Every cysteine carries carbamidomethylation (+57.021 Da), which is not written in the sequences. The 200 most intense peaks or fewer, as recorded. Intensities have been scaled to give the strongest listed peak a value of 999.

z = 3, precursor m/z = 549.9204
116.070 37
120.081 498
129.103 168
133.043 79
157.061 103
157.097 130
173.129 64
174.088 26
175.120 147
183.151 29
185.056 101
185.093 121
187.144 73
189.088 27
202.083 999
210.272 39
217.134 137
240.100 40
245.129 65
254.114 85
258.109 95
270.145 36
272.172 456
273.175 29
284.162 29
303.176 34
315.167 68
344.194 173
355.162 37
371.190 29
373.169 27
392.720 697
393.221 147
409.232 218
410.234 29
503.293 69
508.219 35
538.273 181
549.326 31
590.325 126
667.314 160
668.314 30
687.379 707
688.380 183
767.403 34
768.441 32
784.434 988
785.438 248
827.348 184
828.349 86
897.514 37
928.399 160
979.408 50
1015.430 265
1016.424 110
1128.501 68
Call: FPSSTLSTCEEHPR
Posterior probability: 99%
Mods: only the fixed ones
Calculated monoisotopic mass: 1646.7359 Da
Order not fixed by the main ion series: F1-P2, S3-T5
Peak labels:
120.081: F immonium
133.043: C(cam) immonium
175.120: y1+
217.134: a2+
245.129: b2+
272.172: y2+
273.175: y2+ isotope
409.232: y3+
410.234: y3+ isotope
508.219: y8++
538.273: y4+
667.314: y5+
668.314: y5+ isotope
827.348: y6+
828.349: y6+ isotope
928.399: y7+
1015.430: y8+
1016.424: y8+ isotope
1128.501: y9+
Likely co-fragmented peptide: SNLPPSSIAGR [z=2] - b2+ 202.083, y3+ 303.176, b3+ 315.167, y5+ 503.293, y6+ 590.325, y7+ 687.379, y8+ 784.434, y9+ 897.514

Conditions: Species of origin: Toxoplasma gondii RH. Tachyzoites grown in HFF with 160 µM biotin for 18 h, lysed in RIPA; streptavidin magnetic bead capture, stringent washes, on-bead trypsin digestion; nanoLC-MS/MS on CSH C18 (2 h gradient), Q Exactive HF. Proteins were cut into peptides with trypsin.